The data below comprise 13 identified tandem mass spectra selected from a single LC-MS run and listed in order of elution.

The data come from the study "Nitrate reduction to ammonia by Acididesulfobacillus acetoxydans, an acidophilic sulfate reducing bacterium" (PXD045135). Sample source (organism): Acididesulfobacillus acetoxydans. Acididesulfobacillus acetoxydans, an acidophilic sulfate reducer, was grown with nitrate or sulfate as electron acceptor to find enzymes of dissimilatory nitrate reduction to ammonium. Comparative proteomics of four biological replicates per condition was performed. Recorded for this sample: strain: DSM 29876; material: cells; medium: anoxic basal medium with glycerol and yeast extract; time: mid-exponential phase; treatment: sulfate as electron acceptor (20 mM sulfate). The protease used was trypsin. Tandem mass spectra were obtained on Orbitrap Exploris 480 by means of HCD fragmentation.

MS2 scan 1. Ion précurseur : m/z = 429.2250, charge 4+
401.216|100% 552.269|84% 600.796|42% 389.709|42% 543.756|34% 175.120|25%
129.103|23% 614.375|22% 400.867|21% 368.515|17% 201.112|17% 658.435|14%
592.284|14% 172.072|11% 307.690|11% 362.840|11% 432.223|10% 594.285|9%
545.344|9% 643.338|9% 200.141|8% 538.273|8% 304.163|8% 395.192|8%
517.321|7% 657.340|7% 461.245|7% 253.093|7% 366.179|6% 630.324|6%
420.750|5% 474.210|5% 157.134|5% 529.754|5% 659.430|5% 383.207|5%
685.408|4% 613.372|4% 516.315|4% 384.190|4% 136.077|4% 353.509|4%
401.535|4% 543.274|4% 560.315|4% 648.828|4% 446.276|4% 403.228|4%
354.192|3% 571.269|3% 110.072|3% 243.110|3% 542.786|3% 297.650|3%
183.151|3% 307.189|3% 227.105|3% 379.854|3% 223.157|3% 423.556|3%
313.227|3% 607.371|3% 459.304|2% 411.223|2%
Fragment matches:
175.12: y1 +R
304.16: y2 +E
401.22: y3 +P
201.11: y3^2+
542.79: y9^2+
630.32: b5
552.27: b9^2+
368.52: b9^3+
600.80: b10^2+ +P
400.87: b10^3+
657.34: b11^2+ +L
383.21: y3-18
384.19: y3-17
543.76: b9-17^2+
592.28: b10-17^2+
648.83: b11-17^2+
227.11: int(EP)
Assignment: KRETDMRGEPLPER (90%)
From protein: 4Fe-4S ferredoxin, iron-sulphur binding, conserved site (DEACI_0673, A0A8S0WLJ0)
Organism: Acididesulfobacillus acetoxydans
Stretches of unproven order: K1-D5, M6-E9

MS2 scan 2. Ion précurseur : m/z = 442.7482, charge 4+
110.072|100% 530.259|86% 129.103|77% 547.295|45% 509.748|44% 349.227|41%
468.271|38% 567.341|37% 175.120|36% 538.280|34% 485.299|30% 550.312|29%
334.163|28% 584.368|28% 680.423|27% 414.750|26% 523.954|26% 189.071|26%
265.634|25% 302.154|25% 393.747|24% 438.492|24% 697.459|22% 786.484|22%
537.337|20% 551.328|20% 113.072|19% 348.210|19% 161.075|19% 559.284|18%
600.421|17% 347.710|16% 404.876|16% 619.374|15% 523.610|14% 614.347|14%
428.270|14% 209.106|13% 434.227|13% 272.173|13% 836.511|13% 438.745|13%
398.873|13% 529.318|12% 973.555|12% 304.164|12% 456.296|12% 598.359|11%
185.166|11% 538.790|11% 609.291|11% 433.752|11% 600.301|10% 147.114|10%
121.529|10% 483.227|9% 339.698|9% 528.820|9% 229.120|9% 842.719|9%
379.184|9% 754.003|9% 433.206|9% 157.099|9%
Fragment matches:
175.12: y1 +R
304.16: y2 +E
433.21: y3 +E
530.26: y4 +P
265.63: y4^2+
334.16: y5^2+ +H
523.61: y13^3+
547.30: y14^3+ +A
551.33: b10^2+
438.49: precursor-17^4+
110.07: imm. H
438.75: precursor-17^4+ isotope
Assignment: KALLRPVGEHHPEER (99%)
From protein: Fumarate hydratase (DEACI_0125, A0A8S0W653)
Organism: Acididesulfobacillus acetoxydans
Stretches of unproven order: L3-H10
Probably co-isolated: GMLVGRPR, charge 2, m/z 443.26; its peaks: b2 189.07, y2 272.17, b3 302.15, y4 485.30, y5 584.37, b6 614.35

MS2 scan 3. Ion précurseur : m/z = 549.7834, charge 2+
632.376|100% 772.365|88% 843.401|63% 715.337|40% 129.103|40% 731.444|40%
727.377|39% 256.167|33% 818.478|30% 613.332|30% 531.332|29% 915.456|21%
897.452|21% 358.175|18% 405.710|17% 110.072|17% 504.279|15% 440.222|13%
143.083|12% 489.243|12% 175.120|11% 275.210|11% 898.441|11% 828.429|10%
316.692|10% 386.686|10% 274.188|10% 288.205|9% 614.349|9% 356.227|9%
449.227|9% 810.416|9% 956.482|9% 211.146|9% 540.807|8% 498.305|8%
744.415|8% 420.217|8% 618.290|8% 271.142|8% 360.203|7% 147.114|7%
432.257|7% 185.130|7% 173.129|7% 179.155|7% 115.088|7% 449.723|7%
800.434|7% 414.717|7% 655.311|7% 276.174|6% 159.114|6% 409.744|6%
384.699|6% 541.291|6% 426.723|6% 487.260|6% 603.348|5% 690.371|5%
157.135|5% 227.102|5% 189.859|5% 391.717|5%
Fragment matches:
360.20: y3 +NRA
489.24: y4 +E
618.29: y5 +E
715.34: y6 +P
358.18: y6^2+
772.37: y7 +G
386.69: y7^2+
843.40: y8 +A
956.48: y9 +L
143.08: b2 +AA
256.17: b3 +L
115.09: a2
Assignment: AALAGPEENRA (99%)
From protein: Protein-tyrosine-phosphatase (DEACI_0369, A0A8S0WE07)
Organism: Acididesulfobacillus acetoxydans
Stretches of unproven order: N9-A11
Probably co-isolated: VREIDNTSVTVERK, charge 3, m/z 549.30; its peaks: y1 147.11, y3 432.26, b4 498.31, y4 531.33, b5 613.33, y5 632.38, b6 727.38, y6 731.44, y7 818.48, b7 828.43, b8 915.46

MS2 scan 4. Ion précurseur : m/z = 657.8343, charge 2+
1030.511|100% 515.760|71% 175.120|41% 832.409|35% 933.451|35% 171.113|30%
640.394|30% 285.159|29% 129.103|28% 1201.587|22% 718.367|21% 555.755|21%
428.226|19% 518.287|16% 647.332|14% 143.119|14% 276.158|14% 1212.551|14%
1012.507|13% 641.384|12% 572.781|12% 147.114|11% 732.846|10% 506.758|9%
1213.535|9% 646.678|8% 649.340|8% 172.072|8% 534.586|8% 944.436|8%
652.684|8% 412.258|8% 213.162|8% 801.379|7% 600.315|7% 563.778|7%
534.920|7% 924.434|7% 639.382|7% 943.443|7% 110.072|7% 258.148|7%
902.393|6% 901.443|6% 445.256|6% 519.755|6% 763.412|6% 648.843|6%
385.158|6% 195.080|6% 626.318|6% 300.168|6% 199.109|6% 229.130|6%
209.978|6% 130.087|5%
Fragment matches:
147.11: y1 +K
276.16: y2 +E
518.29: y4 +LE
647.33: y5 +E
718.37: y6 +A
832.41: y7 +N
933.45: y8 +T
1030.51: y9 +P
515.76: y9^2+
572.78: y10^2+ +N
1201.59: y11 +G
171.11: b2 +LG
285.16: b3 +N
129.10: y1-18
130.09: y1-17
258.15: y2-18
1012.51: y9-18
506.76: y9-18^2+
563.78: y10-18^2+
143.12: a2
172.07: int(GN)
199.11: int(PT)
626.32: int(PTNAEL)
Assignment: LGNPTNAELEEK (99%)
From protein: L-methionine gamma-lyase (DEACI_1066, A0A8S0VW61)
Organism: Acididesulfobacillus acetoxydans
Stretches of unproven order: L9-E10

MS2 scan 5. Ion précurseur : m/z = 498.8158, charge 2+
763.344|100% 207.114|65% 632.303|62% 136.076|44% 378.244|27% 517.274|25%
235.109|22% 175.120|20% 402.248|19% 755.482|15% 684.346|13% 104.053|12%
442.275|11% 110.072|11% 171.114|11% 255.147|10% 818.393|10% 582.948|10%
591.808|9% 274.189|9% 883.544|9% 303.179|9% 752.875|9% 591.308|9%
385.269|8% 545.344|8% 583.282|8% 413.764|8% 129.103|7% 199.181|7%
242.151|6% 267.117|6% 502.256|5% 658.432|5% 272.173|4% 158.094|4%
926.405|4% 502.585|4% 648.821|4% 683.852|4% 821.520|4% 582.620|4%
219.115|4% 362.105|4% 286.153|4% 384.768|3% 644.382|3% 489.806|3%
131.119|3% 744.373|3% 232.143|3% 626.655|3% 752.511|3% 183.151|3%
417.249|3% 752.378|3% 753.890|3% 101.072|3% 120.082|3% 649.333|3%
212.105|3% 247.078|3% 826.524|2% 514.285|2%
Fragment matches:
175.12: y1 +R
417.25: y3 +IE
545.34: y4 +K
658.43: y5 +L
755.48: y6 +P
378.24: y6^2+
826.52: y7 +A
413.76: y7^2+
883.54: y8 +G
442.28: y8^2+
171.11: b2 +IG
242.15: b3 +A
158.09: y1-17
286.15: y2-18
Assignment: IGAPLKIER (99%)
From protein: Homoserine dehydrogenase (DEACI_4103, A0A8S0X7G0)
Organism: Acididesulfobacillus acetoxydans
Stretches of unproven order: I7-E8
Probably co-isolated: AYMDDVAGR, charge 2, m/z 499.23; its peaks: y2 232.14, b2 235.11, y3 303.18, y4 402.25, y5 517.27, y6 632.30, y7 763.34, y8 926.41

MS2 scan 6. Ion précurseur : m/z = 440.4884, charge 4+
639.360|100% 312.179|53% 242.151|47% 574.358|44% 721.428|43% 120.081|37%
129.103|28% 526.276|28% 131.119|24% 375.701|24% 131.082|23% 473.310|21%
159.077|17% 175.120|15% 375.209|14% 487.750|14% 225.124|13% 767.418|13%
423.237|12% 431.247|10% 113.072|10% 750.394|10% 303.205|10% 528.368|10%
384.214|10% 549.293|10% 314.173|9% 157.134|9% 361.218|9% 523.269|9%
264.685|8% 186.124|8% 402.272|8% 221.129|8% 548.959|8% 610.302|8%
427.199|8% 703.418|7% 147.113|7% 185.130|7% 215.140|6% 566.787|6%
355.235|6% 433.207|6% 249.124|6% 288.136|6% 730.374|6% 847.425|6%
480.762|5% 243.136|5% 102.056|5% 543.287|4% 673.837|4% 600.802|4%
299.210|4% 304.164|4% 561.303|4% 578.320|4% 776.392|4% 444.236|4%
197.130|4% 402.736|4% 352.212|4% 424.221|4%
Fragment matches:
175.12: y1 +R
528.37: y4 +PKK
264.69: y4^2+
215.14: y5^3+ +D
444.24: y7^2+ +DE
487.75: y8^2+ +S
523.27: y9^2+ +A
566.79: y10^2+ +S
610.30: y11^2+ +S
185.13: b2 +AI
314.17: b3 +E
157.13: a2
102.06: imm. E
Assignment: AIEILSSASDEDPKKR (90%)
From protein: LexA repressor (lexA, A0A8S0WPI3)
Organism: Acididesulfobacillus acetoxydans
Stretches of unproven order: A1-I2, D10-E11, P13-K15
Probably co-isolated: GTFTAVGVK, charge 2, m/z 440.25; its peaks: y1 147.11, b2 159.08, y3 303.21, y4 402.27, y5 473.31, y6 574.36, y7 721.43

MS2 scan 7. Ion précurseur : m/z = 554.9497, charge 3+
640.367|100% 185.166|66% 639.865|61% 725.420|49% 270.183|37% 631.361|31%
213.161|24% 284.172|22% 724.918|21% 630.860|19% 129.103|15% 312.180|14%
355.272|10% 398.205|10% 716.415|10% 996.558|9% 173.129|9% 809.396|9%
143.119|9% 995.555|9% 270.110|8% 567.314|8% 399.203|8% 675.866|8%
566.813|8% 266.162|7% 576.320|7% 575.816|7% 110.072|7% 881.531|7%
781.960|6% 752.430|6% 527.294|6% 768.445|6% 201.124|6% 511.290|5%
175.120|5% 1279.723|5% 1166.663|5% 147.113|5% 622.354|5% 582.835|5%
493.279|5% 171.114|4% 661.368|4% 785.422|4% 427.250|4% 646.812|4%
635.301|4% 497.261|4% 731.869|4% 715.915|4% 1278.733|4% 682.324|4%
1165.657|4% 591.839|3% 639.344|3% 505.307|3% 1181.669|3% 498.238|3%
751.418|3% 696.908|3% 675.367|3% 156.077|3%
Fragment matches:
175.12: y1 +R
809.40: y7
646.81: y12^2+
682.32: y13^2+ +A
731.87: y14^2+ +V
201.12: b2 +SI
173.13: a2
110.07: imm. H
Assignment: SIVAAFAGHPEEAHAR (90%)
From protein: Transcriptional regulator (DEACI_1937, A0A8S0WNG9)
Organism: Acididesulfobacillus acetoxydans
Stretches of unproven order: S1-I2, A5-H9, P10-A15
Probably co-isolated: VIGLPGDKIQIKDHK, charge 3, m/z 554.33; its peaks: y1 147.11, b2 213.16, b3 270.18, y2 284.17, y3 399.20, y4 527.29, y6 768.45, y10 1181.67

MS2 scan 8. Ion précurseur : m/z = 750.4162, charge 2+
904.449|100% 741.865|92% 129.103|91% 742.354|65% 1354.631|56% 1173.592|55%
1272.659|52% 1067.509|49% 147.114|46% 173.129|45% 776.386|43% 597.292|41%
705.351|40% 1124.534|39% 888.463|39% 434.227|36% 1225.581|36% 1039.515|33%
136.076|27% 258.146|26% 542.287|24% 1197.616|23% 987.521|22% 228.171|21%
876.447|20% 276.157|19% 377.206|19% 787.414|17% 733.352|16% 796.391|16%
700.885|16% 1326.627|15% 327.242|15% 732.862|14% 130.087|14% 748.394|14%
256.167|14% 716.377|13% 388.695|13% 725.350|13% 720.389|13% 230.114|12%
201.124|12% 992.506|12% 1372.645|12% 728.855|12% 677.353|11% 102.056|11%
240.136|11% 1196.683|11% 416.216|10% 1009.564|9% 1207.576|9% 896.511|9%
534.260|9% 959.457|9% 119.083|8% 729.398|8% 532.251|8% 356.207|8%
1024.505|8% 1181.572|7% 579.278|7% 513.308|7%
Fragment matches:
532.25: y5
716.38: y7 +AL
787.41: y8 +A
888.46: y9 +T
987.52: y10 +V
1173.59: y12 +GE
1272.66: y13 +V
700.89: y14^2+ +K
228.17: b2 +VK
327.24: b3 +V
513.31: b5 +GE
102.06: imm. E
Assignment: VKVGEVTAALNGEGR (99%)
From protein: Phosphoglucosamine mutase (glmM, A0A8S0WEQ4)
Organism: Acididesulfobacillus acetoxydans
Stretches of unproven order: G4-E5, A9-L10, N11-R15
Probably co-isolated: RGAAWYAQYGTEK, charge 2, m/z 750.87; its peaks: y1 147.11, y2 276.16, b4 356.21, y3 377.21, y4 434.23, b5 542.29, y5 597.29, b6 705.35, y6 725.35, b7 776.39, y7 796.39, b8 904.45, y8 959.46, b9 1067.51, b10 1124.53, b11 1225.58, b12 1354.63

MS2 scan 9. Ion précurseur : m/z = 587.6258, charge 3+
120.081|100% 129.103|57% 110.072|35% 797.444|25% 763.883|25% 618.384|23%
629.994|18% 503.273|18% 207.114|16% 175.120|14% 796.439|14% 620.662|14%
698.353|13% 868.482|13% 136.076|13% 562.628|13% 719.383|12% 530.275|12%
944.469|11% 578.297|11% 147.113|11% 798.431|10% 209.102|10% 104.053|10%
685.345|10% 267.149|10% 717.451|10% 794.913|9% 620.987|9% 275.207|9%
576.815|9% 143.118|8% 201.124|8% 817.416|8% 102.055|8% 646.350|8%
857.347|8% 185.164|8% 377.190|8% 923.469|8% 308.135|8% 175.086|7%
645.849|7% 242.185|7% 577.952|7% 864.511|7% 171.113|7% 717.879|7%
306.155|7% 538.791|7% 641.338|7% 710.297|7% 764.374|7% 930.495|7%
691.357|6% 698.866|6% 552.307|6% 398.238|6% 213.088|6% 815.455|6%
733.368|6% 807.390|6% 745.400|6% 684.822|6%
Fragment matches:
175.12: y1 +R
576.82: y10^2+
641.34: y11^2+ +E
698.35: y12^2+ +N
763.88: y13^2+ +M
207.11: a2
102.06: imm. E
104.05: imm. M
110.07: imm. H
120.08: imm. F
Assignment: SFMNELVAHATNDRR (90%)
From protein: Magnesium chelatase/cobaltochelatase (DEACI_4052, A0A8S0WA82)
Organism: Acididesulfobacillus acetoxydans
Stretches of unproven order: S1-F2, L6-R14

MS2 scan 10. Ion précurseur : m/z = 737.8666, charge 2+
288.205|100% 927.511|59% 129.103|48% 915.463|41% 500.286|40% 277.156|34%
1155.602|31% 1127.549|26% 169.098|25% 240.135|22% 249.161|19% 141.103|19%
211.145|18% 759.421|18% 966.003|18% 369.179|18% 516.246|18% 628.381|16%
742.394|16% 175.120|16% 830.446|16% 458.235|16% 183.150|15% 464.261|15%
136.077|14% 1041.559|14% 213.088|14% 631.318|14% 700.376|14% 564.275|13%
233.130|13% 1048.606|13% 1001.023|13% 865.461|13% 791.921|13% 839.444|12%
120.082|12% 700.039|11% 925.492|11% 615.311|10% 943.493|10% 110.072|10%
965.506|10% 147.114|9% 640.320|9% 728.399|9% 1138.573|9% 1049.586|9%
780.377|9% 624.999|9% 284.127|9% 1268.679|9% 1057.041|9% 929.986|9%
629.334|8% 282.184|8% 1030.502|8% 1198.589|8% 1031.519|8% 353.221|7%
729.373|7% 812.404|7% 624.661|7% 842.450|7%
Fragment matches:
147.11: y1 +K
915.46: y8
458.24: y8^2+
1030.50: y9 +D
1127.55: y10 +P
564.28: y10^2+
1198.59: y11 +A
277.16: b2 +LY
129.10: y1-18
516.25: y4-17
615.31: y5-17
249.16: a2
284.13: int(APD)
136.08: imm. Y
Assignment: LYAPDPADVEWAK (90%)
From protein: Citrate lyase beta subunit-like (DEACI_2824, A0A8S0XZ75)
Organism: Acididesulfobacillus acetoxydans
Stretches of unproven order: L1-Y2, P6-A12
Probably co-isolated: IPAAEFVNTINNPAMKPDIR, charge 3, m/z 737.73; its peaks: y1 175.12, b2 211.15, b3 282.18, y2 288.21, b4 353.22, y4 500.29, y5 628.38, b6 629.33, b7 728.40, y6 759.42, b8 842.45, y8 927.51, b9 943.49, y9 1041.56, y10 1155.60, y11 1268.68

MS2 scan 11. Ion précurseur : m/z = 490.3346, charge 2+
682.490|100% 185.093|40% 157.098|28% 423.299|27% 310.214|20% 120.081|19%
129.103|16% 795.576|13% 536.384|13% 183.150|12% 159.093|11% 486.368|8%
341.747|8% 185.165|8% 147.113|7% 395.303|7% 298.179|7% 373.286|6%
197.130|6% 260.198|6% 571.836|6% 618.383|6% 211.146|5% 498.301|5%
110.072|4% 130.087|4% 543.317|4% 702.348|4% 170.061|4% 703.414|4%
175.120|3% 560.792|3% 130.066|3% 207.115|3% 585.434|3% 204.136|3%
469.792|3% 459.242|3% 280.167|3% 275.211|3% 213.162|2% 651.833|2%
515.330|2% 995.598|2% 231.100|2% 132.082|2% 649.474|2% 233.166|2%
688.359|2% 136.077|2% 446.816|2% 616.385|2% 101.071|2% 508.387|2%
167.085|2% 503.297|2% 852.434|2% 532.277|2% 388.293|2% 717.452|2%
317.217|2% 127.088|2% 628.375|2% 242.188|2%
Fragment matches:
147.11: y1 +K
260.20: y2 +I
373.29: y3 +L
486.37: y4 +L
585.43: y5 +V
682.49: y6 +P
341.75: y6^2+
795.58: y7 +I
446.82: y8^2+ +P
185.09: b2 +SP
298.18: b3 +I
129.10: y1-18
130.09: y1-17
242.19: y2-18
167.09: b2-18
280.17: b3-18
157.10: a2
183.15: int(PI-28)
185.17: int(VL-28)
197.13: int(PV)
211.15: int(PI)
213.16: int(VL)
310.21: int(IPV)
423.30: int(IPVL)
536.38: int(PVLLI)
Assignment: SPIPVLLIK (99%)
From protein: Universal stress protein (DEACI_1018, A0A8S0Y263)
Organism: Acididesulfobacillus acetoxydans
Stretches of unproven order: none

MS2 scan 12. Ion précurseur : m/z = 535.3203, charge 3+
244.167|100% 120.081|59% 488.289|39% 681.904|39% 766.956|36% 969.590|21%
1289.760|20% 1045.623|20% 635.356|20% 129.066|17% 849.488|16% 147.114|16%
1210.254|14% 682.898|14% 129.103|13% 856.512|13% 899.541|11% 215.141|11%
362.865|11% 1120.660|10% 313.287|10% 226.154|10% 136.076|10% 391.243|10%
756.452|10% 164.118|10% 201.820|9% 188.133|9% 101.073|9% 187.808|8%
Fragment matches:
147.11: y1 +K
244.17: y2 +P
488.29: y4 +PF
635.36: y5 +F
849.49: y7 +TL
681.90: y11^2+
766.96: y13^2+ +GL
129.07: b2 +AG
856.51: b8
969.59: b9 +L
129.10: y1-18
226.15: y2-18
101.07: a2
215.14: int(IT)
120.08: imm. F
Assignment: AGLFRPITLFPFPK (99%)
From protein: Ketoisovalerate oxidoreductase subunit VorB (DEACI_2534, A0A8S0W3Y4)
Organism: Acididesulfobacillus acetoxydans
Stretches of unproven order: F4-I7, P11-F12

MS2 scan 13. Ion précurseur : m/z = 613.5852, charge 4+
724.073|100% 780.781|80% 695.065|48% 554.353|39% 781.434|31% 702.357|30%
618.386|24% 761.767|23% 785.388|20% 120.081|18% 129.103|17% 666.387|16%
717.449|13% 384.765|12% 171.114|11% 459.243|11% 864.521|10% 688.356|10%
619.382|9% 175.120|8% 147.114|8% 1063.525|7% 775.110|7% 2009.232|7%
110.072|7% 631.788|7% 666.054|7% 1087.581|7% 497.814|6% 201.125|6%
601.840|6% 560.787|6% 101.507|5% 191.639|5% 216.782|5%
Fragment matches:
147.11: y1 +K
618.39: y5
717.45: y6 +V
864.52: y7 +F
1063.53: b9
560.79: b10^2+ +G
702.36: b12^2+ +PW
129.10: y1-18
785.39: b14-18^2+
171.11: a2
110.07: imm. H
120.08: imm. F
Assignment: TPKLDELEHGPWPSFVTEIKK (90%)
From protein: Sulfite reductase (NADPH) (DEACI_0668, A0A8S0W6P1)
Organism: Acididesulfobacillus acetoxydans
Stretches of unproven order: T1-H9, P11-W12, P13-S14, T17-K20